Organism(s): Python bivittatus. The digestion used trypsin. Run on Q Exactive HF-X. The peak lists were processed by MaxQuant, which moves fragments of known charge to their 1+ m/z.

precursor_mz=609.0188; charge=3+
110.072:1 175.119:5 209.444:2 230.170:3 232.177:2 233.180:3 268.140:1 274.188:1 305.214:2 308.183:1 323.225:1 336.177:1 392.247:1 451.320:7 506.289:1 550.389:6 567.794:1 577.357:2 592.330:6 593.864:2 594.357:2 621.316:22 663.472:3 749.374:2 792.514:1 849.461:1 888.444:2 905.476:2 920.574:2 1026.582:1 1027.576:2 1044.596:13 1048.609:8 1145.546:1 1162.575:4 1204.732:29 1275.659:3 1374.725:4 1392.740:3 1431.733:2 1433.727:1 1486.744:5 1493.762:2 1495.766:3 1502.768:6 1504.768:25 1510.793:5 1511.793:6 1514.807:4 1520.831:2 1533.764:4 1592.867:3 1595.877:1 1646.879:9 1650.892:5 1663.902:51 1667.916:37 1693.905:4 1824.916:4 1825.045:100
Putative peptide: (tmtpro)-SNDQRQEIVK(tmtpro)
How sure: very strong, 99%
Monoisotopic mass: 1824.0351 Da
Protein: Annexin (ANXA6, A0A9F2NVL4)
Protein positions: 189-198
Species: Python bivittatus
Observed mass: 1824.035 Da
Stretches of unproven order: none
Fragment matches: intact tag = 305.214, b1 = 392.247, y1 = 451.320, b2 = 506.289, y2 = 550.389, y7-18^2 = 593.864, y7-17^2 = 594.357, b3 = 621.316, y3 = 663.472, b4 = 749.374, y4 = 792.514, b5-17 = 888.444, b5 = 905.476, y5 = 920.574, b7-17 = 1145.546, b7 = 1162.575, y7 = 1204.732, b8 = 1275.659, b9 = 1374.725, precursor = 1825.045